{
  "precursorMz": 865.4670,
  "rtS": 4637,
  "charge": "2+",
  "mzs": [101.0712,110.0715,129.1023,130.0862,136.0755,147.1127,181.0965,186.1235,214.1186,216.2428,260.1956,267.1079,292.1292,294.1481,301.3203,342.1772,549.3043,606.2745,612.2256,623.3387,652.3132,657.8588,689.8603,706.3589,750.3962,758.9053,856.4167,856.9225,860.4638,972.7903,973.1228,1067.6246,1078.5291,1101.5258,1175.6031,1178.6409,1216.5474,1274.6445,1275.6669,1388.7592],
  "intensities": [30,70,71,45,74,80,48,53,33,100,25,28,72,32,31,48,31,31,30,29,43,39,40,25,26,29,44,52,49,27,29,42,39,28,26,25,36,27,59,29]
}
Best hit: NVQLTENEIRGLCLK, 0.90
Precursor mass error: +0.1 ppm
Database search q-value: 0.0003
Protein match: Serine/threonine-protein phosphatase PP1-alpha catalytic subunit (Ppp1ca, P62137)
Residues: 27-41
Species: Mus musculus
Measured neutral mass: 1728.919 Da
Order not shown by the fragments: N1-V2, T5-C13
Fragment assignments:
101.0712: imm(Q)
129.1023: y1-H2O
130.0862: y1-NH3
147.1127: y1
186.1235: a2
214.1186: b2
260.1956: y2
342.1772: b3
750.3962: y13-NH3^2
758.9053: y13^2
1275.6669: y11
1388.7592: y12

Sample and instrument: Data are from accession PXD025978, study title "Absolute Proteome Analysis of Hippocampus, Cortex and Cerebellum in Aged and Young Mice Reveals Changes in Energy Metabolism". Organism: Mus musculus. Enzymatic digestion was performed using trypsin. Run on Q Exactive HF, fragmented with HCD.